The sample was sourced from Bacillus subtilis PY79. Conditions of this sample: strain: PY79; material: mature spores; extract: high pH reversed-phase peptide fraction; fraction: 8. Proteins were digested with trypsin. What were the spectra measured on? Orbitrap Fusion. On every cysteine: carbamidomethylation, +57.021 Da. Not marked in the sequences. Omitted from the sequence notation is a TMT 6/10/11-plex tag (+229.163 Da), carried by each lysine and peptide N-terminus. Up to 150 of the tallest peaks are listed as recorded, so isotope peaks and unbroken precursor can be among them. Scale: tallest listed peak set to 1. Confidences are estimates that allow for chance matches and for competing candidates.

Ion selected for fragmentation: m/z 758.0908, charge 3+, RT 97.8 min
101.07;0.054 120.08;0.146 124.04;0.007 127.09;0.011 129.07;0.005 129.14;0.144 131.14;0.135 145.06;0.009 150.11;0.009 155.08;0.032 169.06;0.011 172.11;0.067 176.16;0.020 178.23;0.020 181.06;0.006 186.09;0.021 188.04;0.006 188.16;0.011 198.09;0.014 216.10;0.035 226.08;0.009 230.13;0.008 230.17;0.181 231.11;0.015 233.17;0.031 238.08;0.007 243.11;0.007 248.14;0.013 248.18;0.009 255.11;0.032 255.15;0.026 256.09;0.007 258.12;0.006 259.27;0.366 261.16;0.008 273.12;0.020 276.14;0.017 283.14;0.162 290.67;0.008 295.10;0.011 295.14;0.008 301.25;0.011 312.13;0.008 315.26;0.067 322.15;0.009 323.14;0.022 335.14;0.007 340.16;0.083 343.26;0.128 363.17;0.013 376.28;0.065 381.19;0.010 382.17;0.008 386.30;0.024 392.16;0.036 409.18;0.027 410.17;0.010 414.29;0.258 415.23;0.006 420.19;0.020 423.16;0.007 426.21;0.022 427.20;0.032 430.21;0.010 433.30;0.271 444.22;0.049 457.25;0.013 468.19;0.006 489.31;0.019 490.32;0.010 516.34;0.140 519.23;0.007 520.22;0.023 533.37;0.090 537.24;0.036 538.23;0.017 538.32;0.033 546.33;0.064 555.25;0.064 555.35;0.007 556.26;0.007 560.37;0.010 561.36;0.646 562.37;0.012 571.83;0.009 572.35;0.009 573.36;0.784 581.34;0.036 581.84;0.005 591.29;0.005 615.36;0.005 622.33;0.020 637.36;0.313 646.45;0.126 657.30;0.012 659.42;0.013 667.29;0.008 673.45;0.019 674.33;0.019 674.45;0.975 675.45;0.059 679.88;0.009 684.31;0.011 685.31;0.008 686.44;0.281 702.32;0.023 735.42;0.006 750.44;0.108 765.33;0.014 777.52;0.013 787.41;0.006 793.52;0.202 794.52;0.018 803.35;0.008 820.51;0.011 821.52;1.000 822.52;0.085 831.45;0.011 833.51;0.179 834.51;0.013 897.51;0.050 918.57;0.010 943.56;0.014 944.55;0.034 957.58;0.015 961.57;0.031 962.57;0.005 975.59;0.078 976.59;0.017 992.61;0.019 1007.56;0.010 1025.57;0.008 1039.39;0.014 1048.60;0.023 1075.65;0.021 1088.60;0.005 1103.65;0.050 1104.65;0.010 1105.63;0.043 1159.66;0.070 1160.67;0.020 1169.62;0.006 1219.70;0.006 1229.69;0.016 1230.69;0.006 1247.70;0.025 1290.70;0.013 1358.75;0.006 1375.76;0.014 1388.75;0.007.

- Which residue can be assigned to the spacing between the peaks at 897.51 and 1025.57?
  A residue mass of 128.06, that of glutamine (Q), matches the observed gap of 128.06.

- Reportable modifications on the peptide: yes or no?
  Yes, this peptide has oxidation on M15.

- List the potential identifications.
  1. IAFLFPGQGSQFIGM[+15.9949]GK (confidence 0.99)

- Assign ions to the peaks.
  immonium Q = 101.07, immonium F = 120.08, PG-CO internal = 127.09, tag reporter = 129.14, tag reporter = 131.14, GS internal = 145.06, PG internal = 155.08, GQ internal = 186.09, SQ-H2O internal = 198.09, SQ internal = 216.10, intact tag = 230.17, FL-CO internal = 233.17, GQG internal = 243.11, QF-CO internal = 248.14, QGS-H2O internal = 255.11, FL internal = 261.16, QGS internal = 273.12, QF internal = 276.14, PGQ internal = 283.14, y3++ = 290.67, a1+ = 315.26, PGQG internal = 340.16, b1+ = 343.26, SQF internal = 363.17, y1+ = 376.28, a2+ = 386.30, b2+ = 414.29, GSQF internal = 420.19, PGQGS internal = 427.20, FPGQ internal = 430.21, y2+ = 433.30, y3-CH4SO+ = 516.34, a3+ = 533.37, PGQGSQ internal = 555.25, PGQGSQ internal iso1 = 556.26, b3+ = 561.36, b3+ iso1 = 562.37, y4-CH4SO+ = 573.36, y4+ = 637.36, a4+ = 646.45, b4+ = 674.45, b4+ iso1 = 675.45, y5-CH4SO+ = 686.44, y5+ = 750.44, a5+ = 793.52, a5+ iso1 = 794.52, b5+ = 821.52, b5+ iso1 = 822.52, y6-CH4SO+ = 833.51, y6-CH4SO+ iso1 = 834.51, y6+ = 897.51, b6+ = 918.57, b7-H2O+ = 957.58, y7-CH4SO+ = 961.57, y7-CH4SO+ iso1 = 962.57, b7+ = 975.59, b7+ iso1 = 976.59, y7+ = 1025.57, y8-CH4SO+ = 1048.60, a8+ = 1075.65, b8+ = 1103.65, b8+ iso1 = 1104.65, y9-CH4SO+ = 1105.63, y9+ = 1169.62, b10-H2O+ = 1229.69, b10-H2O+ iso1 = 1230.69, b10+ = 1247.70, y11-CH4SO+ = 1290.70, b11-NH3+ = 1358.75, b11+ = 1375.76